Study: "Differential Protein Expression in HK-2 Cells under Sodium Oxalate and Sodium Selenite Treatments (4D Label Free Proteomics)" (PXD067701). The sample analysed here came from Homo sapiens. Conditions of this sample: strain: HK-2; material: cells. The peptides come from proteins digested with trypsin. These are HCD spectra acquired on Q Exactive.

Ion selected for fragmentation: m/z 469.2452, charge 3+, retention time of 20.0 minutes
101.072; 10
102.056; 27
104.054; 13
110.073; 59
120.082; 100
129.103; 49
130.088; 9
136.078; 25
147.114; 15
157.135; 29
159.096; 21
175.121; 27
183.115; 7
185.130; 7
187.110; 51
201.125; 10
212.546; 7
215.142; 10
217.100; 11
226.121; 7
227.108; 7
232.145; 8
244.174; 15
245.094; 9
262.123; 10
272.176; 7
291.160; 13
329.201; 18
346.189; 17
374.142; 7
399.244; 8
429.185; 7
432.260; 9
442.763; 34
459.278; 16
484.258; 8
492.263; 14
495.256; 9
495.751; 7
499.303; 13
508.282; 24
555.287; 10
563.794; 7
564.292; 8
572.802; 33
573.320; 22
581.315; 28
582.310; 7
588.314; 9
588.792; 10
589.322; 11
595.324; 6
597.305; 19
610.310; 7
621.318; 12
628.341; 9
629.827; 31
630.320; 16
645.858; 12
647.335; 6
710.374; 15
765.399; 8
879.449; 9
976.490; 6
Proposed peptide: FNEMSAQGLRPR (99%)
Chemical formula: C59H96N20O18S | Calculated monoisotopic mass: 1404.6932 Da | Cleavages seen: 7 of 11 | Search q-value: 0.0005 | Protein: Coiled-coil domain-containing protein 6 (CCDC6, Q16204) | Position in protein: 337-348 | Taxon: Homo sapiens | Neutral mass: 1404.714 Da | Termini: one end was not made by the enzyme | Order not fixed by the main ion series: A6-R10
Assigned peaks: 175.121 y1 +R; 272.176 y2 +P; 399.244 y7^2; 442.763 y8^2 +S; 508.282 y9^2 +M; 572.802 y10^2 +E; 629.827 y11^2 +N; 262.123 b2 +FN; 563.794 y10-H2O^2; 564.292 y10-NH3^2; 621.318 y11-NH3^2; 245.094 b2-NH3; 374.142 b3-NH3; 101.072 immonium Q; 102.056 immonium E; 104.054 immonium M; 120.082 immonium F